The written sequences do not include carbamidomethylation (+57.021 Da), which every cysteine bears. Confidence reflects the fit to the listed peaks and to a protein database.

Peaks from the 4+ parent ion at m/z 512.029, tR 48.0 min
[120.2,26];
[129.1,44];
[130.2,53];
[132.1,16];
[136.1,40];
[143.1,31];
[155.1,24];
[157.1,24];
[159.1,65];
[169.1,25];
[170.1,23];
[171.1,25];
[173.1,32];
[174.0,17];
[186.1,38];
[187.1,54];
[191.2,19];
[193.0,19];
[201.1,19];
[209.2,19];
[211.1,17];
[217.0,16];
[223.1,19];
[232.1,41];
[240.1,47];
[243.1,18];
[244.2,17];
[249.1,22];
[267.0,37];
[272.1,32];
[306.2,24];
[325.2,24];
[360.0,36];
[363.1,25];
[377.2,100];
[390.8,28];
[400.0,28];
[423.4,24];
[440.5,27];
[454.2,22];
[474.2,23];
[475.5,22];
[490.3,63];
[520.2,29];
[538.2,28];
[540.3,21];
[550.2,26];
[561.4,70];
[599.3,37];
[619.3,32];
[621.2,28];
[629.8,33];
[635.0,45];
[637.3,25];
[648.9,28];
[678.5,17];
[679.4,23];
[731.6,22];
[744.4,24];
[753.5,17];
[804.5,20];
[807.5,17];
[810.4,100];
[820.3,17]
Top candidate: EAAHEVIKEHAVAVALAMR - secure
Calculated mass: 2044.0888 Da; Backbone bonds with an ion: 8 of 18; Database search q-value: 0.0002; Source protein: Adenylosuccinate lyase (purB, A0R4I6); Residues: 387-405; Measured neutral mass: 2044.087 Da
Peak labels: 377.2 -> y3, 561.4 -> y5, 490.3 -> y4, 173.1 -> a2, 272.1 -> b3, 520.2 -> b5-H2O or y10(2+), 637.3 -> b6, 306.2 -> y2, 731.6 -> y7, 201.1 -> b2

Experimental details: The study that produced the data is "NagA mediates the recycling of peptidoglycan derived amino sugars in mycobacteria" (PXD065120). The analysed material came from Mycolicibacterium smegmatis. Sample details: material: whole cells; medium: Middlebrook 7H9; time: mid-exponential phase (OD600 0.8); genotype: nagA deletion mutant. The proteins had been digested by trypsin. The measurements were made on Orbitrap Fusion. Expect fragment mass errors of up to 0.5 m/z.